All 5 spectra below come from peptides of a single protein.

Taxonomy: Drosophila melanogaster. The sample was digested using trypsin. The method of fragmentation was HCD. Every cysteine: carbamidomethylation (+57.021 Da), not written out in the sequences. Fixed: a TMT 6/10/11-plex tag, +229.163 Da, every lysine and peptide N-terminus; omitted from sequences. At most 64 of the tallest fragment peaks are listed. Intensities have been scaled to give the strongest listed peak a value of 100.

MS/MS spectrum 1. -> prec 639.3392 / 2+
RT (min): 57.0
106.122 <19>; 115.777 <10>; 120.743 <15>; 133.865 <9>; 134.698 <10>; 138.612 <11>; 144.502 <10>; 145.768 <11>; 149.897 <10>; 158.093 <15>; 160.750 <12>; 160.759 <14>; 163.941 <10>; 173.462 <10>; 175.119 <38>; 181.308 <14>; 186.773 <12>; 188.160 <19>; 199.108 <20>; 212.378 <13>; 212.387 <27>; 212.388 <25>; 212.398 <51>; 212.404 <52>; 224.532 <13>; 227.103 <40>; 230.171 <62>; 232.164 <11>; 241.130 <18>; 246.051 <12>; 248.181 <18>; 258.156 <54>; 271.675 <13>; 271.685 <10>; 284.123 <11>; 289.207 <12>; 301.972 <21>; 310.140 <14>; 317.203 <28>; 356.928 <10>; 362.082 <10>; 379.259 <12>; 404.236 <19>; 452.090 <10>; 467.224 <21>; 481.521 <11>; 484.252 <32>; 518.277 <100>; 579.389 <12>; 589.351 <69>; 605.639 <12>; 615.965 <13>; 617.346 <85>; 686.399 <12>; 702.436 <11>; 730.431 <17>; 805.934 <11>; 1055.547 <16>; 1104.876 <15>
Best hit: SSNVIPEM(ox)R [98%]
Matched peaks: 175.119 y(1)+; 317.203 b(1)+; 404.236 b(2)+; 518.277 b(3)+; 617.346 b(4)+; 730.431 b(5)+; 158.093 y(1)-NH3+; 258.156 y(2)-CH4SO+; 484.252 y(4)-CH4SO+; 289.207 a(1)+; 589.351 a(4)+; 702.436 a(5)+; 230.171 tag ion

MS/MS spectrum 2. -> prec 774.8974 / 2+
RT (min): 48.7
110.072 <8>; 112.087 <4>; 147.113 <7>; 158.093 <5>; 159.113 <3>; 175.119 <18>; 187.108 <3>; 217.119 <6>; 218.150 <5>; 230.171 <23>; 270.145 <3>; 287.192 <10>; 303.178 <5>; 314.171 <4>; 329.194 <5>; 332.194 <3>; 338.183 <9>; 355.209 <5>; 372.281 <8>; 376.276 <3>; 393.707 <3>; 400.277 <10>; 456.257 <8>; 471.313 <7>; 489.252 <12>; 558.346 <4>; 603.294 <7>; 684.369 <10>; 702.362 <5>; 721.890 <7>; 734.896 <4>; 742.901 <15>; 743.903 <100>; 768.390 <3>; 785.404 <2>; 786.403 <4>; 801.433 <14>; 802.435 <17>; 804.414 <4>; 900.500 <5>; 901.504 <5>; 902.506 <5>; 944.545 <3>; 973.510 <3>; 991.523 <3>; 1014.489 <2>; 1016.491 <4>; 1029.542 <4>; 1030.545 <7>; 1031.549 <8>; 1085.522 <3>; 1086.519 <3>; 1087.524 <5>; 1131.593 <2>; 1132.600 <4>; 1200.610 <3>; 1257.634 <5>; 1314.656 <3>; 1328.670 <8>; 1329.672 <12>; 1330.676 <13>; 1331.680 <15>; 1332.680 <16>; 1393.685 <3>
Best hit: GIASQDVETPM(ox)R [99%]
Matched peaks: 175.119 y(1)+; 287.192 b(1)+; 400.277 b(2)+; 471.313 b(3)+; 558.346 b(4)+; 801.433 b(6)+; 900.500 b(7)+; 1029.542 b(8)+; 158.093 y(1)-NH3+; 355.209 y(3)-CH4SO+; 456.257 y(4)-CH4SO+; 684.369 y(6)-CH4SO+; 1014.489 y(9)-CH4SO+; 1085.522 y(10)-CH4SO+; 372.281 a(2)+; 742.901 prec-CH4SO++; 112.087 imm(R-NH3); 230.171 tag ion; 901.504 b(7)+ 13C; 902.506 b(7)+ 13C2; 1086.519 y(10)-CH4SO+ 13C

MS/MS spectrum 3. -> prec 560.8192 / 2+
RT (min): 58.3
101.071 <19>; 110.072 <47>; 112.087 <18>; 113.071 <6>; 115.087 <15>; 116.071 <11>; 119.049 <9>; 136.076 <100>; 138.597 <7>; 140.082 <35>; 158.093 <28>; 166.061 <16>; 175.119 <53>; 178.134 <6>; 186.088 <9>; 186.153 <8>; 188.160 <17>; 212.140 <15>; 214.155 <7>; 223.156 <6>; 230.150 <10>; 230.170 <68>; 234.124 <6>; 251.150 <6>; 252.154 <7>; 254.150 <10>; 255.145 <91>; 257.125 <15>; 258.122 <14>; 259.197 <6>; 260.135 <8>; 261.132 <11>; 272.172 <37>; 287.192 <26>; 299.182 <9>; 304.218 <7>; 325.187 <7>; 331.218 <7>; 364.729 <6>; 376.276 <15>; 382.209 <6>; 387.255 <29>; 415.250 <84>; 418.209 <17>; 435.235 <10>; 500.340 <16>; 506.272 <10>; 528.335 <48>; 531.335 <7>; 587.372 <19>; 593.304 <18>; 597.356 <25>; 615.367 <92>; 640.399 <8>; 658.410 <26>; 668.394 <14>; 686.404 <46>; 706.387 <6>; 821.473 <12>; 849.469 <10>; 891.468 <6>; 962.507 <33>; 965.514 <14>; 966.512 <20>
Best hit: GQISAYPR [99%]
Matched peaks: 175.119 y(1)+; 272.172 y(2)+; 435.235 y(3)+; 506.272 y(4)+; 593.304 y(5)+; 706.387 y(6)+; 287.192 b(1)+; 415.250 b(2)+; 528.335 b(3)+; 615.367 b(4)+; 686.404 b(5)+; 849.469 b(6)+; 158.093 y(1)-NH3+; 255.145 y(2)-NH3+; 418.209 y(3)-NH3+; 597.356 b(4)-H2O+; 668.394 b(5)-H2O+; 259.197 a(1)+; 387.255 a(2)+; 500.340 a(3)+; 587.372 a(4)+; 658.410 a(5)+; 821.473 a(6)+; 101.071 imm(Q); 112.087 imm(R-NH3); 136.076 imm(Y); 230.170 tag ion

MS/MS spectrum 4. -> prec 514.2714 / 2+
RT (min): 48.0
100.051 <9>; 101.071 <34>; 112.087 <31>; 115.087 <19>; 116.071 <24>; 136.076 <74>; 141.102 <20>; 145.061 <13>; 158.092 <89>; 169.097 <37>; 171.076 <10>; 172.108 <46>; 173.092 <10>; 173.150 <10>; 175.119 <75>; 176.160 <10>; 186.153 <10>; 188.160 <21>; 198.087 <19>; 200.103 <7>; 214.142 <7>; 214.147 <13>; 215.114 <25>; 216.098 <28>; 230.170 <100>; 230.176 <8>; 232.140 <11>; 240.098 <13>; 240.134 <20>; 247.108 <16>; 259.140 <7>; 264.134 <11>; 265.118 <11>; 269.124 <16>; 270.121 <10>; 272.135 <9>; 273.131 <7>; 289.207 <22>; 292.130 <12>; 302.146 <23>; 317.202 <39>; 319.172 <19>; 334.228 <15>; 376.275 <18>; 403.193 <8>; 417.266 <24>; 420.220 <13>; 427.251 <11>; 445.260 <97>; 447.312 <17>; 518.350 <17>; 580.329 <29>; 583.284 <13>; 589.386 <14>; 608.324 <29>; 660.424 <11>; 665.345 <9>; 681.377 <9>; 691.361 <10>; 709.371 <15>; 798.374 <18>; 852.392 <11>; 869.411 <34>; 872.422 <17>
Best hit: SQYTSGR [99%]
Matched peaks: 175.119 y(1)+; 232.140 y(2)+; 319.172 y(3)+; 420.220 y(4)+; 583.284 y(5)+; 317.202 b(1)+; 445.260 b(2)+; 608.324 b(3)+; 709.371 b(4)+; 158.092 y(1)-NH3+; 215.114 y(2)-NH3+; 302.146 y(3)-NH3+; 403.193 y(4)-NH3+; 427.251 b(2)-H2O+; 691.361 b(4)-H2O+; 289.207 a(1)+; 417.266 a(2)+; 580.329 a(3)+; 681.377 a(4)+; 145.061 internal-SG; 247.108 internal-YT-H2O; 264.134 internal-QY-CO; 265.118 internal-YT; 292.130 internal-QY; 101.071 imm(Q); 112.087 imm(R-NH3); 136.076 imm(Y); 230.170 tag ion

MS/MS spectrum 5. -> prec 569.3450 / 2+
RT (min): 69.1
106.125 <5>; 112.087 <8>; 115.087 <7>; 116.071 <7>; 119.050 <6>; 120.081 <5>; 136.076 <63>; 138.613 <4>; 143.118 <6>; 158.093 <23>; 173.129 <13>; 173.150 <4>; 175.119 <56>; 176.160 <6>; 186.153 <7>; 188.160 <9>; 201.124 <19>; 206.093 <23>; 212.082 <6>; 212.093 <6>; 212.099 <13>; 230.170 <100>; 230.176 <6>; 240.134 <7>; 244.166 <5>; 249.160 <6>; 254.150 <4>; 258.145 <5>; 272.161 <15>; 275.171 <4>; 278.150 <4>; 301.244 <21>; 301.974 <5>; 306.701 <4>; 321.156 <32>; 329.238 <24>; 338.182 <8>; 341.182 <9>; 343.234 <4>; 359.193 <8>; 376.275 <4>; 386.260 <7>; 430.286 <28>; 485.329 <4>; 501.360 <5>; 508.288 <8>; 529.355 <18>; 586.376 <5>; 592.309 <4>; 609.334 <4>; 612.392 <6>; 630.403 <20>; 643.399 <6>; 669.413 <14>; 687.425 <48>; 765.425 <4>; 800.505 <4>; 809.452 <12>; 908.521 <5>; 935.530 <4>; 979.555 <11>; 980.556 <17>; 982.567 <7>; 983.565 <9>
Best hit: VTVTGIYR [99%]
Matched peaks: 175.119 y(1)+; 338.182 y(2)+; 508.288 y(4)+; 609.334 y(5)+; 809.452 y(7)+; 329.238 b(1)+; 430.286 b(2)+; 529.355 b(3)+; 630.403 b(4)+; 687.425 b(5)+; 800.505 b(6)+; 158.093 y(1)-NH3+; 321.156 y(2)-NH3+; 592.309 y(5)-NH3+; 612.392 b(4)-H2O+; 669.413 b(5)-H2O+; 301.244 a(1)+; 501.360 a(3)+; 173.129 internal-TV-CO; 201.124 internal-TV; 240.134 internal-VTG-H2O; 254.150 internal-TGI-H2O; 258.145 internal-VTG; 272.161 internal-TGI; 359.193 internal-TVTG; 112.087 imm(R-NH3); 136.076 imm(Y); 230.170 tag ion

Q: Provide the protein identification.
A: DNA replication licensing factor MCM4 (dpa, Q26454).

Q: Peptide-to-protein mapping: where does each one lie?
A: GIASQDVETPMR (25-36), SSNVIPEMR (295-303), VTVTGIYR (391-398), SQYTSGR (532-538), GQISAYPR (727-734).

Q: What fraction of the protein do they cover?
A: Of 866 residues, they cover 44 (5%).